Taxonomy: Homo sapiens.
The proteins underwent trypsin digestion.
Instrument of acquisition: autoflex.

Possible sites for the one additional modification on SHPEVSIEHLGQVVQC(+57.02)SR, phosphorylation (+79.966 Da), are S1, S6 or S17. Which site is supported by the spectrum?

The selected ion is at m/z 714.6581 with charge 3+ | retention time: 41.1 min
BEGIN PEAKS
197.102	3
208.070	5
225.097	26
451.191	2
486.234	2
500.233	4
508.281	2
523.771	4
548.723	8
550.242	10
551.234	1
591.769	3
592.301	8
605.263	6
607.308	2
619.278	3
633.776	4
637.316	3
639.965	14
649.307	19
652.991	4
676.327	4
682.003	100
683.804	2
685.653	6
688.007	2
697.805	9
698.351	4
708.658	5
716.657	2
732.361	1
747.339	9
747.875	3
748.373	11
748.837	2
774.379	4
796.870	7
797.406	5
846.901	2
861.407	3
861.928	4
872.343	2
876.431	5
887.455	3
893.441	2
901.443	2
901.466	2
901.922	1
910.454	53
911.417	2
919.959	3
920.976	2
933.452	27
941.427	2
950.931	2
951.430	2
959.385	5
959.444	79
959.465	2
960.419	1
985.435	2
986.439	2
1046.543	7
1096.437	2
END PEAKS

Modification at S6 explains b(2) at 225.097, b(4) at 451.191 and y(16)²⁺ at 959.444; modification at S1 does not. The assignment to S6 agrees with y(4) at 550.242, b(13)²⁺ at 747.339 and y(8) at 933.452, while the assignment to S17 does not. Site assignment: S6 (SHPEVS(+79.97)IEHLGQVVQC(+57.02)SR).

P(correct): 99%
What each peak is: prec-H3PO4³⁺ 682.00, y(16)²⁺ 959.44, y(16)-H3PO4²⁺ 910.45, y(8) 933.45, b(2) 225.10, y(5) 649.31, y(16)³⁺ 639.97, y(6) 748.37, y(4) 550.24, b(13)²⁺ 747.34, b(12)²⁺ 697.81, y(10)²⁺ 592.30, b(9)²⁺ 548.72, b(14)²⁺ 796.87, y(9) 1046.54, b(10)²⁺ 605.26, y(17)³⁺ 685.65, y(7) 876.43, prec-H2O³⁺ 708.66, y(14)-H3PO4²⁺ 797.41, b(8) 959.39, b(11)²⁺ 633.78, b(13)-H3PO4²⁺ 698.35, y(15)-H3PO4²⁺ 861.93, y(9)²⁺ 523.77, b(8)-H3PO4 861.41, b(6)-H3PO4 619.28, a(2) 197.10, b(9) 1096.44, y(16)-NH3²⁺ isotope 951.43, b(4) 451.19, y(16)-NH3²⁺ 950.93, b(7)-H3PO4 732.36